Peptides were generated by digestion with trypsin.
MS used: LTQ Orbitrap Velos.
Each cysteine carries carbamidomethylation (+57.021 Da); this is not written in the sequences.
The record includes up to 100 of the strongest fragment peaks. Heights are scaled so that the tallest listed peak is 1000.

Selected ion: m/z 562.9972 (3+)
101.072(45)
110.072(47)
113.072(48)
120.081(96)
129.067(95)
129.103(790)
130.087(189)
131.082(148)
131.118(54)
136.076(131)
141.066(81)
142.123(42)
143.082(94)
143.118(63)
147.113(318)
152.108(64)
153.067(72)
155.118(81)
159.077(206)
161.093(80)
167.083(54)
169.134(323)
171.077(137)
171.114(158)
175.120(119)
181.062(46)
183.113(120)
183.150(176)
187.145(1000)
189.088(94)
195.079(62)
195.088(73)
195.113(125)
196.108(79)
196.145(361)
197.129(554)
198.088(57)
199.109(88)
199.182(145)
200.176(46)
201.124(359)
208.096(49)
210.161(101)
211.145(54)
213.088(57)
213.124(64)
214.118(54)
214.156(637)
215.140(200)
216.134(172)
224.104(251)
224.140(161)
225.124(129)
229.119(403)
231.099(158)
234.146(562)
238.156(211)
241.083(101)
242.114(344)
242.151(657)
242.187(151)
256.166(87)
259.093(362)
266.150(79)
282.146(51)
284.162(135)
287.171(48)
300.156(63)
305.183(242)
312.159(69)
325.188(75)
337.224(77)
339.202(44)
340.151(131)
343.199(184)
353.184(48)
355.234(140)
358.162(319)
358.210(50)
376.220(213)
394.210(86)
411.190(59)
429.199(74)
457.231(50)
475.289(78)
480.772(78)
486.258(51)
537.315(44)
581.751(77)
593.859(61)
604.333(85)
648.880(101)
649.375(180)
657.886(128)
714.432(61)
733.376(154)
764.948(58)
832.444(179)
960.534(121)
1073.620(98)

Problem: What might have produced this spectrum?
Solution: {"ASTIQIIKVEEVAASK": "99%"}

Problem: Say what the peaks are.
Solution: 101.072 -> Imm-Q; 129.103 -> y1-H2O; 130.087 -> y1-NH3; 131.082 -> a2; 141.066 -> b2-H2O; 147.113 -> y1; 159.077 -> b2; 216.134 -> y2-H2O; 234.146 -> y2; 242.114 -> b3-H2O; 242.151 -> internal-VAA; 282.146 -> internal-EVA-H2O; 287.171 -> y3-H2O; 300.156 -> internal-EVA; 305.183 -> y3; 325.188 -> internal-TIQ-H2O; 340.151 -> internal-VEE-H2O; 343.199 -> internal-TIQ; 355.234 -> internal-IQI; 358.162 -> internal-VEE; 358.210 -> y4-H2O; 376.220 -> y4; 429.199 -> internal-EEVA; 457.231 -> internal-VEEV; 475.289 -> y5; 480.772 -> y9^2+; 486.258 -> internal-KVEE; 537.315 -> y10^2+; 593.859 -> y11^2+; 604.333 -> y6; 648.880 -> y12-H2O^2+; 649.375 -> y12-NH3^2+; 657.886 -> y12^2+; 714.432 -> y13^2+; 733.376 -> y7; 764.948 -> y14^2+; 832.444 -> y8; 960.534 -> y9; 1073.620 -> y10

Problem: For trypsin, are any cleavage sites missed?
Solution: The peptide has 1, after K8.